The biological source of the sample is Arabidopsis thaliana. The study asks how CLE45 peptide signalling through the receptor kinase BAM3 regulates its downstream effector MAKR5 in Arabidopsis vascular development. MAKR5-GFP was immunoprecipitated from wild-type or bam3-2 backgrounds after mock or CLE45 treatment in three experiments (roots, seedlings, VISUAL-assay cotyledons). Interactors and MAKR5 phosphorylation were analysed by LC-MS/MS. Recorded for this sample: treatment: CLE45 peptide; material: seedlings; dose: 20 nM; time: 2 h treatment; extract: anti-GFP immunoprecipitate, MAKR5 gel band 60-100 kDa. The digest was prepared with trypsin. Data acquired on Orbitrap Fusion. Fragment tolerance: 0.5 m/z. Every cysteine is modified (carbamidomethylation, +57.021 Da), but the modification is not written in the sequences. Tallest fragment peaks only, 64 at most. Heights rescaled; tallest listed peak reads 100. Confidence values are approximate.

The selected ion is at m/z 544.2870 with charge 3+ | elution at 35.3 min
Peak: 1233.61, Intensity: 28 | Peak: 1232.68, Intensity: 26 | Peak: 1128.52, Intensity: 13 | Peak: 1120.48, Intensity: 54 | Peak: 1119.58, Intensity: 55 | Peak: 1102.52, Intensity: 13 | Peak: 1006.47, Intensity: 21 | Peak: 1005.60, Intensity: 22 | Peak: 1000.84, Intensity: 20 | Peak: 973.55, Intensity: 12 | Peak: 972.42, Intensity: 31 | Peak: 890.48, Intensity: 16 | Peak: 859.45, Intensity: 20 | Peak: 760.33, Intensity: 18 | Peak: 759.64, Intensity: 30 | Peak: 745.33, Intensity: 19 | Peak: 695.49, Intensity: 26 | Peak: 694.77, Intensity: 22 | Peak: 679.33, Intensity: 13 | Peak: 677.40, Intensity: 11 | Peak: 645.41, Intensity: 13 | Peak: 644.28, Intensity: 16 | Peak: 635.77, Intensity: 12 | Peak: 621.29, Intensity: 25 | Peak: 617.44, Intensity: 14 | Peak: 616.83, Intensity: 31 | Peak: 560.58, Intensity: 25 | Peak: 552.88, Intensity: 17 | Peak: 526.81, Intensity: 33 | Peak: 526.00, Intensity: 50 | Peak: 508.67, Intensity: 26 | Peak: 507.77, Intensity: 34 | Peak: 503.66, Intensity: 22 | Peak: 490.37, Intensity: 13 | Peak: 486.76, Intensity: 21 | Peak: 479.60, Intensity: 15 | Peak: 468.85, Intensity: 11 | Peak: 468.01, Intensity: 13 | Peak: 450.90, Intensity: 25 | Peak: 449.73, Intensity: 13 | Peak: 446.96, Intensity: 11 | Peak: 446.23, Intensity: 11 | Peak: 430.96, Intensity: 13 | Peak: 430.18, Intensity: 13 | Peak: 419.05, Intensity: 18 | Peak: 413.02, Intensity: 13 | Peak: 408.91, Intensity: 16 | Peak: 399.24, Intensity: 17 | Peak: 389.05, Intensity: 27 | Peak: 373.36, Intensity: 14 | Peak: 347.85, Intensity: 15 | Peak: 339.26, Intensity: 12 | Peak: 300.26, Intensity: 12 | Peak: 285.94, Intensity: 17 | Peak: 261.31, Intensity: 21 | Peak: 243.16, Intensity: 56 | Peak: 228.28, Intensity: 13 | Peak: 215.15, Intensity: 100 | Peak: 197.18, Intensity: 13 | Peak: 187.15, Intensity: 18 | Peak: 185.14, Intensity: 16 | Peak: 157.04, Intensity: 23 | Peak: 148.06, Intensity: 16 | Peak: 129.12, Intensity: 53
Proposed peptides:
* LEGVINDMDRVKLE [confident, 99%]
Elemental formula: C69H119N19O24S | Monoisotopic mass: 1629.8396 Da | Precursor mass error: -0.3 ppm | Intensity explained: 33% | Bonds covered: 9 of 13 | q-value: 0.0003 | Neutral mass: 1629.839 Da
What each peak is: 148.06 y1, 215.15 a2, 243.16 b2, 261.31 y2, 300.26 b3, 399.24 b4, 446.23 y7^2, 560.58 y9^2, 616.83 y10^2, 694.77 y12^2, 759.64 y13^2, 890.48 y7, 1005.60 y8, 1102.52 y9-17, 1119.58 y9, 1232.68 y10